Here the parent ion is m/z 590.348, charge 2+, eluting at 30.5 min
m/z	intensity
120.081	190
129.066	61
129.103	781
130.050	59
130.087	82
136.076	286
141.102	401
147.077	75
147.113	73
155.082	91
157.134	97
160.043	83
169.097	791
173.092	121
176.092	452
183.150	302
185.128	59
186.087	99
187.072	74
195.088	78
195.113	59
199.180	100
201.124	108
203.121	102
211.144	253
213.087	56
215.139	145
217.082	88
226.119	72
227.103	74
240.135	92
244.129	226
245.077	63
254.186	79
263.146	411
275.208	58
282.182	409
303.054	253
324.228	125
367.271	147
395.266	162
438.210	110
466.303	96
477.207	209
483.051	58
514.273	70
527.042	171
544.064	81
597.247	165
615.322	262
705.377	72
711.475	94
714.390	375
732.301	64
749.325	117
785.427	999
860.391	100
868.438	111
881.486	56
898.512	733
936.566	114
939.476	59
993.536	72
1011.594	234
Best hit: APIIAVTRNPQ [high, 99%]
Modified residues: none | Chemical formula: C52H90N16O15 | Monoisotopic mass: 1178.6772 Da | Matched intensity: 55% | Source protein: Pyruvate kinase PKM (PKM, P14618) | Location: 448-458 | Protein's organism: Homo sapiens | Observed mass: 1178.681 Da | Termini: one end was not made by the enzyme | Residues the ladder does not order: A1-P2, R8-N9
Annotated peaks:
785.427	y7
169.097	b2
898.512	y8
282.182	b3
141.102	a2
714.390	y6
183.150	internal PI-CO
615.322	y5
211.144	internal PI
1011.594	y9
244.129	y2
395.266	b4
367.271	a4
324.228	internal PII
936.566	b9
201.124	internal VT
157.134	internal IA-CO
466.303	b5
254.186	a3
147.077	y1
227.103	y2-NH3
226.119	y2-H2O
514.273	y4
129.066	y1-H2O
185.128	internal IA
130.050	y1-NH3
881.486	y8-NH3

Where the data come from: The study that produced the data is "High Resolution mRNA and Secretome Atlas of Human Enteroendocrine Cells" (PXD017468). Taxonomy: Homo sapiens. Protein digestion was performed with trypsin. Precursors were fragmented using HCD; instrument: Q Exactive HF.